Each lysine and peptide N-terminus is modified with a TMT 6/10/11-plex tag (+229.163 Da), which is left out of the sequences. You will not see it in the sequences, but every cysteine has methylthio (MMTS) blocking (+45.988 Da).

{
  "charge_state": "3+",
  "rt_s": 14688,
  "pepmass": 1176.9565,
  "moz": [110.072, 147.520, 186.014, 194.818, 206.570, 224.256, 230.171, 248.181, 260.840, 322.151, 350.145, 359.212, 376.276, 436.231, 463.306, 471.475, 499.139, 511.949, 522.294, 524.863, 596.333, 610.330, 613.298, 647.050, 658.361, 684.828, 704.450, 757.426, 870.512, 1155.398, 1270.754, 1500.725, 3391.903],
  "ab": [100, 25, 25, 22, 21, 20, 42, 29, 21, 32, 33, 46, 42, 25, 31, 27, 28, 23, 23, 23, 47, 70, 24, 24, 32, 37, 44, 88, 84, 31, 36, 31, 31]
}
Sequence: EVEAVIPDHCVFASNTSALPINEIAAVSK
Reliability: 90%
Mods: only the fixed ones
Formula: C150[13C]8H256N36[15N]2O48S2
Precursor mass error: +1.9 ppm
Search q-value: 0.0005
Protein match: Trifunctional enzyme subunit alpha, mitochondrial (HADHA, G1SXX5)
Protein positions: 461-489
Peak annotations: {"110.072": "imm H", "230.171": "whole tag", "350.145": "int. PDH", "359.212": "b1", "376.276": "y1", "463.306": "y2", "499.139": "int. PDHC", "610.330": "b9++", "658.361": "b4", "684.828": "b10++", "704.450": "y5", "757.426": "b5", "870.512": "b6", "1270.754": "y10"}

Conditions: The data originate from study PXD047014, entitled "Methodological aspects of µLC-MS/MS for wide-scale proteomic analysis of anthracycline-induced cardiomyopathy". The material is from Oryctolagus cuniculus. The sample: strain: New Zealand White; material: left ventricular myocardium; tmt channels: daunorubicin-treated and saline control, 3 animals each. Proteolytic enzyme: trypsin. Mass spectrometer Q Exactive, fragmentation HCD.